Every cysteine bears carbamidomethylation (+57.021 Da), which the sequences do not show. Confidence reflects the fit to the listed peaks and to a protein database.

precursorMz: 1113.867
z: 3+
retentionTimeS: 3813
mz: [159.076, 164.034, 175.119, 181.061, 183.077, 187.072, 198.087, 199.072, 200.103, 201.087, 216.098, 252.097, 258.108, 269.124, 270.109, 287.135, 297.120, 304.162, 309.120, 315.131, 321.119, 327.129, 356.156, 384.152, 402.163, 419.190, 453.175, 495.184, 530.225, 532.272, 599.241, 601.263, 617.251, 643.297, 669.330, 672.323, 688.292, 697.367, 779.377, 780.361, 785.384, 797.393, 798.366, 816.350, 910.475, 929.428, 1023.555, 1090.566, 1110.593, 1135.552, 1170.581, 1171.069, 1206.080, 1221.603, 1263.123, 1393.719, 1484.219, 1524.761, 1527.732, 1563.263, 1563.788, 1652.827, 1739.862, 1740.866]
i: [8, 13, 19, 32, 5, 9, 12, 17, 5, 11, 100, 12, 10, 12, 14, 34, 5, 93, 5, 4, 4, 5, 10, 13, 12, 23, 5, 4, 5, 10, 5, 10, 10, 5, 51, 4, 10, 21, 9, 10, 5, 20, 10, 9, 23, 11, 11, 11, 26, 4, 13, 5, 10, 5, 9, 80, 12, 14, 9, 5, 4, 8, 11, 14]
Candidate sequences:
1) SQASGGEAQIAASAELESGAMPWSLLQHIDER (99%)
Mods: none; Calculated mass: 3338.5837 Da
Explained peaks: int. AS 159.08 | y1 175.12 | int. EA-18 183.08 | int. GE 187.07 | b2-18 198.09 | b2-17 199.07 | int. QA 200.10 | int. EA 201.09 | b2 216.10 | int. GEA 258.11 | b3-18 269.12 | b3-17 270.11 | b3 287.14 | y2 304.16 | int. GGEA 315.13 | b4-18 356.16 | y3-17 402.16 | y3 419.19 | y4 532.27 | b7-18 599.24 | b7 617.25 | y5 669.33 | b8 688.29 | y11^2+ 697.37 | y6-18 779.38 | y6-17 780.36 | y6 797.39 | b9 816.35 | y7 910.48 | b10 929.43 | y8 1023.56 | y9 1110.59 | y21^2+ 1170.58 | y22^2+ 1206.08 | y11 1393.72 | y12 1524.76 | y14 1652.83 | y15 1739.86 | y15 iso1 1740.87

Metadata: The sample was prepared from Homo sapiens. Frag. method: HCD.